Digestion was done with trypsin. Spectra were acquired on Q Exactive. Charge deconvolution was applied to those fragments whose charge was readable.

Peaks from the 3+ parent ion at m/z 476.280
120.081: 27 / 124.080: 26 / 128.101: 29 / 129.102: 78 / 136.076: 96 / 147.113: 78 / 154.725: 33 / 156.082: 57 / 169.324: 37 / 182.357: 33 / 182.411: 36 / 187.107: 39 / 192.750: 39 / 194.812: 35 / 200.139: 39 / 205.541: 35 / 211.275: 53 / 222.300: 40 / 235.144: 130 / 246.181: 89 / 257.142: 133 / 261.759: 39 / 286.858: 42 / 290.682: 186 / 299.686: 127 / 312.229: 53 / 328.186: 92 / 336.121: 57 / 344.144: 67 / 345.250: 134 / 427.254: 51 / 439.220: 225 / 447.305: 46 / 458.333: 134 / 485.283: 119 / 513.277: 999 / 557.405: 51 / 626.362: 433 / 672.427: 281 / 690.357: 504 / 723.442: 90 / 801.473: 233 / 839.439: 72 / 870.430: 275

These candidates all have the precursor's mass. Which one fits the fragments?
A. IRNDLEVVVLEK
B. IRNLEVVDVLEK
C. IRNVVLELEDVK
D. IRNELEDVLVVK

It's D: IRNELEDVLVVK. Count of matched b and y ions: 1 for A, 3 for B, 2 for C and 11 for D.

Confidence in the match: very strong, 99%
Peak assignments: 147.11 [y1 +K], 246.18 [y2 +V], 345.25 [y3 +V], 458.33 [y4 +L], 557.41 [y5 +V], 672.43 [y6 +D], 801.47 [y7 +E], 513.28 [b4], 257.14 [b4(2+)], 626.36 [b5 +L], 870.43 [b7 +ED], 129.10 [y1-18], 485.28 [a4], 312.23 [internal VLV], 328.19 [internal DVL], 344.14 [internal EDV], 427.25 [internal DVLV]